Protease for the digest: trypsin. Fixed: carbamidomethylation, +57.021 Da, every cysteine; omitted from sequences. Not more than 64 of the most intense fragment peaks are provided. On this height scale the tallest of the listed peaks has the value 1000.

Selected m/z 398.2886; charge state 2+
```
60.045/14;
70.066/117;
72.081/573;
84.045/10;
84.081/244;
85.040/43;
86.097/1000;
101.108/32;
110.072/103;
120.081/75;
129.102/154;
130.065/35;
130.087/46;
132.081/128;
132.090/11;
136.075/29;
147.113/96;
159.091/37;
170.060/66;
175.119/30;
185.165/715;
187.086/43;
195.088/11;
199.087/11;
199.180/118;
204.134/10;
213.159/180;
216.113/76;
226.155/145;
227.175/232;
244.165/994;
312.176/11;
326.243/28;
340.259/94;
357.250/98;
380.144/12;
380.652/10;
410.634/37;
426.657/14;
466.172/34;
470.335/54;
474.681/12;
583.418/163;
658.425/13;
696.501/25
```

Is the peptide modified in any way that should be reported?
No modification to report.

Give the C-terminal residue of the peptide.
Lysine [K].

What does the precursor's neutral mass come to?
The expression (m/z − 1.00728) × 2 evaluates to 794.563 Da.

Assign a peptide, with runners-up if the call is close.
1. VILLIPK	high

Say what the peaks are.
  70.066 imm(P)
  72.081 imm(V)
  84.081 imm(K-NH3)
  86.097 imm(L/I)
  101.108 imm(K)
  129.102 y1-H2O
  130.087 y1-NH3
  147.113 y1
  185.165 a2
  199.180 int. IL-CO
  213.159 b2
  226.155 y2-H2O
  227.175 int. IL
  244.165 y2
  326.243 b3
  340.259 int. ILL
  357.250 y3
  470.335 y4
  583.418 y5
  696.501 y6